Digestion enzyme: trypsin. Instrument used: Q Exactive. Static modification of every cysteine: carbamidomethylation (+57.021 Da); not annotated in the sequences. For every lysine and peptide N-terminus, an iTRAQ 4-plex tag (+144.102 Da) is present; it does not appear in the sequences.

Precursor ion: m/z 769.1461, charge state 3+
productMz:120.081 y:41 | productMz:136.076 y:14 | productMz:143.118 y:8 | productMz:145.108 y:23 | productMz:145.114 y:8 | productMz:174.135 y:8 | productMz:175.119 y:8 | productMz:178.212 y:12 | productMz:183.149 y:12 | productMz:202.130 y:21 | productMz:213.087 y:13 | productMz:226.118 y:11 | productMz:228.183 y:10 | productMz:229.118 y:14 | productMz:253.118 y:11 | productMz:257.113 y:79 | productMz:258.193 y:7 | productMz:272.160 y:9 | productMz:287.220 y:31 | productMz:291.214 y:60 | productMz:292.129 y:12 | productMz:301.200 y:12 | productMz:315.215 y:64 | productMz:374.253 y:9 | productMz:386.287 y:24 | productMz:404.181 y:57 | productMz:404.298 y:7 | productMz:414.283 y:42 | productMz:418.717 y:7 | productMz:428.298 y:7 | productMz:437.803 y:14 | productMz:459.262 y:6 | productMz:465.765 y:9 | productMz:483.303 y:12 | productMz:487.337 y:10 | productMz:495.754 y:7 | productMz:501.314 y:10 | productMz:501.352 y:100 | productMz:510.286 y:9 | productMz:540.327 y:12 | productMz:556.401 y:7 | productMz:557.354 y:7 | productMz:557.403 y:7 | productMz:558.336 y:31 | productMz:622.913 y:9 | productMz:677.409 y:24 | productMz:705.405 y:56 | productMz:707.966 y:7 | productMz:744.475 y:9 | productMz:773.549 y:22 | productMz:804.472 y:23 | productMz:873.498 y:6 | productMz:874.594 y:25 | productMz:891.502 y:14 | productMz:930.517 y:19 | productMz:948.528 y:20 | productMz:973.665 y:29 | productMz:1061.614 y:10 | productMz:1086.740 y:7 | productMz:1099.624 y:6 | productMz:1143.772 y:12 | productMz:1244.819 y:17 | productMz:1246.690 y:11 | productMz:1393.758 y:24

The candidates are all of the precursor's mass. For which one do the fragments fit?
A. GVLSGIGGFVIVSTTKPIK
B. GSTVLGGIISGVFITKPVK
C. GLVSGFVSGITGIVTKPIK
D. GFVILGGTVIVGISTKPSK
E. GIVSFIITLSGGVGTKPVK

The peptide is GLVSGFVSGITGIVTKPIK (C).

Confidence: almost certain, 99%
Ion assignments: imm F = 120.081 | tag ion = 145.108 | a1+ = 174.135 | b1+ = 202.130 | internal GIT = 272.160 | a2+ = 287.220 | y1+ = 291.214 | internal SGF = 292.129 | b2+ = 315.215 | internal TK = 374.253 | a3+ = 386.287 | y2+ = 404.298 | b3+ = 414.283 | y5++ = 437.803 | b4-H2O+ = 483.303 | y6++ = 487.337 | b4+ = 501.314 | y3+ = 501.352 | b5-H2O+ = 540.327 | b5+ = 558.336 | y9++ = 622.913 | a6+ = 677.409 | b6+ = 705.405 | y11++ = 707.966 | y4+ = 773.549 | b7+ = 804.472 | b8-H2O+ = 873.498 | y5+ = 874.594 | b8+ = 891.502 | b9-H2O+ = 930.517 | b9+ = 948.528 | y6+ = 973.665 | b10+ = 1061.614 | y7+ = 1086.740 | y8+ = 1143.772 | y9+ = 1244.819